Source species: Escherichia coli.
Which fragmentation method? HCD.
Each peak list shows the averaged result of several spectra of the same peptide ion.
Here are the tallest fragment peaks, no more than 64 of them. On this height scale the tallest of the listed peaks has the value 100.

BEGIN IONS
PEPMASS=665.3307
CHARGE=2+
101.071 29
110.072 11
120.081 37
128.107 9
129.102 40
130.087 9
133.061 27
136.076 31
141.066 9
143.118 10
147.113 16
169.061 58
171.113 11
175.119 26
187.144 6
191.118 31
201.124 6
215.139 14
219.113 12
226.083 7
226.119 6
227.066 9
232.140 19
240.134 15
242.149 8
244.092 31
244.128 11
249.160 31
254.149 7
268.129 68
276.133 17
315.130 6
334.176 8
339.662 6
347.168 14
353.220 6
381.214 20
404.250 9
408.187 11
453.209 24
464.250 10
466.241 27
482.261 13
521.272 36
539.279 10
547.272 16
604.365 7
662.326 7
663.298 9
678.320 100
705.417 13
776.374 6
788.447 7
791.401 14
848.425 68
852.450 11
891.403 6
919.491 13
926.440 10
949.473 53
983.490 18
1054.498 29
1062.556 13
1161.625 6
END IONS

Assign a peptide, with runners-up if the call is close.
- AFQMM(+15.99)TSLGSLK - high

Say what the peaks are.
y1 147.113; y4 404.250; y6 604.365; y7 705.417; y8 852.450; y9 983.490; b2 219.113; b3 347.168; y1-H2O 129.102; y1-NH3 130.087; y8-CH4SO 788.447; y9-CH4SO 919.491; y10-H2O(2+) 547.272; a2 191.118; imm Q 101.071; imm F 120.081

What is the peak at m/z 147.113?
The signal at m/z 147.113 is annotated y1: the last residue (K), charge 1+.

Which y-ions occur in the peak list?
y1, y4, y6, y7, y8 and y9.

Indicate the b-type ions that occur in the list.
b2 and b3.